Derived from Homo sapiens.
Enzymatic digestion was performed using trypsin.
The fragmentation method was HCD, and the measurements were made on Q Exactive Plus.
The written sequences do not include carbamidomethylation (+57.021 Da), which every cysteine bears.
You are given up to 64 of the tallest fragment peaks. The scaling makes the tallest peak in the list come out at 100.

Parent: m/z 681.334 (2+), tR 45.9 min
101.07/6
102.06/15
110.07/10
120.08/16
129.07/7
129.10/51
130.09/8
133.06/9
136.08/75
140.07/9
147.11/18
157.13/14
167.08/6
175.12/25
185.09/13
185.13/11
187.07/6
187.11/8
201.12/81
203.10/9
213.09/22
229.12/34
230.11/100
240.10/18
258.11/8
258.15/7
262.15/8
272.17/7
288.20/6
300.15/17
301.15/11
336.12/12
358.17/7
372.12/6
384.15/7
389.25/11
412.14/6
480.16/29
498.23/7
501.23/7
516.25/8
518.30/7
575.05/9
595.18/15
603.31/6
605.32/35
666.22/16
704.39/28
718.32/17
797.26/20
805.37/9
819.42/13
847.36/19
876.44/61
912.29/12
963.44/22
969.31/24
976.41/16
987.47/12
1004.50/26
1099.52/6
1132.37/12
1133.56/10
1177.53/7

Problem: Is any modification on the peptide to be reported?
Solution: The answer is no.

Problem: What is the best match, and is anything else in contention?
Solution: DLEQGDVSETIR (secure)

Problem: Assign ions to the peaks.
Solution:
- 101.07: imm(Q)
- 102.06: imm(E)
- 175.12: y1
- 201.12: a2
- 229.12: b2
- 288.20: y2
- 389.25: y3
- 518.30: y4
- 605.32: y5
- 704.39: y6
- 819.42: y7
- 876.44: y8
- 987.47: y9-NH3
- 1004.50: y9
Likely interfering peptide: ALDVSASDDEIAR [z=2] - b2 185.13, b3 300.15, y5 603.31, y7 805.37, y9 963.44, y11 1177.53